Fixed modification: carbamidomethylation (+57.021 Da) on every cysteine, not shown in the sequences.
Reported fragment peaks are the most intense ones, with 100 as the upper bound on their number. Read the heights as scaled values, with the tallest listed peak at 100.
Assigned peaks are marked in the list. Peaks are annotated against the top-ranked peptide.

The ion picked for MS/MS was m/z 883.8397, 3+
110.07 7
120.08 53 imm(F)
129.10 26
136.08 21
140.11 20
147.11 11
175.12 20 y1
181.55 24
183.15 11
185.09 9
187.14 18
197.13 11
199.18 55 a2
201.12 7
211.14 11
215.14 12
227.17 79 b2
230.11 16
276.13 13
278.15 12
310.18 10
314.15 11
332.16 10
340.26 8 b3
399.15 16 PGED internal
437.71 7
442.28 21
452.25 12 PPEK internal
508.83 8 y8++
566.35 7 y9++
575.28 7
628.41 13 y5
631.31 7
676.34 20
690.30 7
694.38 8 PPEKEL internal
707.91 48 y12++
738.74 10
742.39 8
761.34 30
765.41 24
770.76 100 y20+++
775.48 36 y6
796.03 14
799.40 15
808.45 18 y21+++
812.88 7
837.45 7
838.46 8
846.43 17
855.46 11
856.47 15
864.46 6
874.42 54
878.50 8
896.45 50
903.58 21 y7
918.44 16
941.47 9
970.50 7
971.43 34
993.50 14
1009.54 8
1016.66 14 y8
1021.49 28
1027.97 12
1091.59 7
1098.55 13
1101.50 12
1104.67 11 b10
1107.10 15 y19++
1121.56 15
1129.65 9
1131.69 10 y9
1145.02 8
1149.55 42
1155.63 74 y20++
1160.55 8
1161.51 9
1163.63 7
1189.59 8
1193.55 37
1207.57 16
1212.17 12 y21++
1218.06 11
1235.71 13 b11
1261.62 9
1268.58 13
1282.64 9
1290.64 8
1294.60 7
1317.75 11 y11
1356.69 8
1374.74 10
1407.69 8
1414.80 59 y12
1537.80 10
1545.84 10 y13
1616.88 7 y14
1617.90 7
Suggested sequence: IILPPEKELAMPGEDLKFNLILR - secure
Elemental formula: C123H205N29O33S
Calculated monoisotopic mass: 2648.4975 Da
Matched intensity: 42%
Cleavages seen: 13 of 22
Protein match: Elongation factor Tu, mitochondrial (TUFM, P49411)
Protein positions: 392-414
Taxon: Homo sapiens
Measured neutral mass: 2648.497 Da
Order taken from the database: P5-L9, G13-E14, N19-L22
Likely interfering peptide: FRCPEALFQPSFLGMESCGIHETTFNSIMK (4+), giving y1 147.11, y2 278.15, b5 690.30, b6 761.34, b7 874.42, y8 941.47, b8 1021.49, b9 1149.55, y10 1207.57

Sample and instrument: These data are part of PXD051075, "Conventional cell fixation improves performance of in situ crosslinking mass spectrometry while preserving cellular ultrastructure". The study's record names Escherichia coli and Homo sapiens. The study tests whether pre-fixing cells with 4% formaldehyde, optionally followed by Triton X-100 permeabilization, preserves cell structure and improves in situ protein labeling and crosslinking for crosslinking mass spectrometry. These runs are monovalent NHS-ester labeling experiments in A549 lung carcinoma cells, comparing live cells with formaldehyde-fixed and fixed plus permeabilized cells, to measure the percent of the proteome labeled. The sample: strain: A549; material: cells; treatment: 4% formaldehyde fixation; dose: 1 mM labeling reagent; time: 30 min labeling; medium: Ham's F-12K with 10% FBS. Protein digestion was performed with trypsin. Data were collected with HCD fragmentation on Orbitrap Eclipse.